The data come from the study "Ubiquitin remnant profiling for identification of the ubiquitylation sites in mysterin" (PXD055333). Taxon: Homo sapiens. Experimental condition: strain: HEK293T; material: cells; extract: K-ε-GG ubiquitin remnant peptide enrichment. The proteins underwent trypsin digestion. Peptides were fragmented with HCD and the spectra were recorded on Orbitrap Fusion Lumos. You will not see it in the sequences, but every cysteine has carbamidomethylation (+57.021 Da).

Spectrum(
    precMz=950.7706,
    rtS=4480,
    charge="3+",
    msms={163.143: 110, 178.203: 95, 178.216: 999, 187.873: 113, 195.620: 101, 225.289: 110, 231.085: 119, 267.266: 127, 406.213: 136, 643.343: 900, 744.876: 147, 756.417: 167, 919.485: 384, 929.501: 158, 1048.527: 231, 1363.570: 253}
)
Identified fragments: 643.343 y5; 756.417 y6; 919.485 y7; 1048.527 y8; 1363.570 b10
Sequences that fit: {"GYK(+114.04)YNPM(+15.99)YSEPVDQEYLPEELR": "60%", "anything else": "40%"}